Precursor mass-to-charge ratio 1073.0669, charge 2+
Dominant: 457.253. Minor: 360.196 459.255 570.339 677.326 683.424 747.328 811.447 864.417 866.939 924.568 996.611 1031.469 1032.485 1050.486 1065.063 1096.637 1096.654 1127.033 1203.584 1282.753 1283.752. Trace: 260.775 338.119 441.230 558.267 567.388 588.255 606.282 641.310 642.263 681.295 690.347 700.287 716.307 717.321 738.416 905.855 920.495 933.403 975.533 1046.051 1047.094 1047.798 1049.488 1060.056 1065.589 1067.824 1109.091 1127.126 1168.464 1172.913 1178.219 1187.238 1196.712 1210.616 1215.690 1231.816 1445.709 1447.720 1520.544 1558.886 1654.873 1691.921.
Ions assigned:
m/z 360.196: y3+
m/z 457.253: y4+
m/z 570.339: y5+
m/z 683.424: y6+
m/z 924.568: y8+
m/z 1096.654: y10+
m/z 1282.753: y12+
m/z 588.255: b4+
m/z 1049.488: b8+
m/z 920.495: y16-H2O++
m/z 933.403: b7-NH3+
m/z 1031.469: b8-H2O+
m/z 1283.752: y12+ iso1
Candidates, best first:
1. TWWNQFSVTALQLLPANR	99%
Calculated monoisotopic mass: 2144.1167 Da
Share of listed intensity explained: 47%
Backbone bonds with an ion: 8 of 17
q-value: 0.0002
Neutral mass: 2144.119 Da

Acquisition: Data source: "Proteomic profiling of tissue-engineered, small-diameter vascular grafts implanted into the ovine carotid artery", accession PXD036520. Sampled organism(s): Ovis aries. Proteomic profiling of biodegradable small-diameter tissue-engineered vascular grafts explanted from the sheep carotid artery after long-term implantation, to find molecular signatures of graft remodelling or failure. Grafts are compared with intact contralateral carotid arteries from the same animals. Digestion protease: trypsin. Spectra from timsTOF Pro.